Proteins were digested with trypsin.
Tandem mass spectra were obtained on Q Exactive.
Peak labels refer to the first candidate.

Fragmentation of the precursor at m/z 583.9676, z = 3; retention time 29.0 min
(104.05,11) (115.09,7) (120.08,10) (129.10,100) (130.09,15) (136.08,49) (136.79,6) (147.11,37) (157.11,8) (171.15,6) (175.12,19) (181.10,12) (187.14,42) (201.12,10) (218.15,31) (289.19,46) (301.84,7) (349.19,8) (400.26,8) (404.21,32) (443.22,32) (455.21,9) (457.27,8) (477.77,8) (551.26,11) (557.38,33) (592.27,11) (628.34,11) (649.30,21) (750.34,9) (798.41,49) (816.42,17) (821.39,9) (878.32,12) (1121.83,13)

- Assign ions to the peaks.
  - y(1)+ +K, 147.11
- y(2)+ +A, 218.15
- y(3)+ +A, 289.19
- y(4)+ +N(deam), 404.21
- y(6)+ +GM, 592.27
- y(7)+ +G, 649.30
- y(8)+ +T, 750.34
- y(9)+ +A, 821.39
- b(4)+, 400.26
- b(5)+ +G, 457.27
- b(7)+ +GN, 628.34
- b(9)+ +ST, 816.42
- y(1)-H2O+, 129.10
- y(1)-NH3+, 130.09
- y(2)-NH3+, 201.12
- b(8)-H2O++, 349.19
- b(9)-H2O+, 798.41
- immonium M, 104.05

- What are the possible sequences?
  KSIAGGNSTLATGGMN(deam)AAK
Match confidence: 99%

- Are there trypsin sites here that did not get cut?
  1 skipped, after K1.

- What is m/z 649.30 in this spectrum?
  What appears at m/z 649.30 is y(7)+, namely the last 7 residues (GGMNAAK), charge 1+.

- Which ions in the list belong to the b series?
  b4, b5, b7 and b9.

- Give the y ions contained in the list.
  y1, y2, y3, y4, y6, y7, y8 and y9.